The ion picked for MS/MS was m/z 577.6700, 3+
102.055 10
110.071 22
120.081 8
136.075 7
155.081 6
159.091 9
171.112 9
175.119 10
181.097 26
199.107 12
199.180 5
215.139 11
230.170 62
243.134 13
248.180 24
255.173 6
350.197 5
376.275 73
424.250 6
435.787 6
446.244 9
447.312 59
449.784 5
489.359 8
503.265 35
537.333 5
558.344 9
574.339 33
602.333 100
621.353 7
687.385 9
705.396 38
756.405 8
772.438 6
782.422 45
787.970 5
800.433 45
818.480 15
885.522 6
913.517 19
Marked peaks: 376.275 is y1, 447.312 is y2, 705.396 is y4, 818.480 is y5, 446.244 is b2, 503.265 is b3, 602.333 is b4, 800.433 is b6, 913.517 is b7, 558.344 is y3-18, 687.385 is y4-18, 782.422 is b6-18, 574.339 is a4, 772.438 is a6, 885.522 is a7, 171.112 is internal PT-28, 181.097 is internal PT-18, 199.107 is internal PT, 215.139 is internal TI, 243.134 is internal LE, 102.055 is imm E, 230.170 is whole tag
Sequences that fit:
1) [TMT6plex]-SEGVPTILEEAK[TMT6plex] 99%
Calculated mass: 1729.9868 Da | Precursor mass error: +0.8 ppm | Intensity explained: 81% | Cleavages seen: 8 of 11 | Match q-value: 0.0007 | Protein: Protein diaphanous homolog 1 (Diaph1, O08808) | Stretches of unproven order: S1-E2, P5-T6

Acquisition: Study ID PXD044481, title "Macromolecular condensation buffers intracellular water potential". The biological source of the sample is Mus musculus. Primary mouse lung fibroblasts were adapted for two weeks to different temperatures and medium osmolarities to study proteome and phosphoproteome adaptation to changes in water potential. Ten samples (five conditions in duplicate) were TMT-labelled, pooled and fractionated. Conditions of this sample: material: primary lung fibroblasts; tmt channels: control, hypoosmotic, hyperosmotic, low temperature, high temperature (duplicates) mixed in one run. The sample was digested using trypsin. Fragmentation was carried out by HCD, with Q Exactive as the instrument.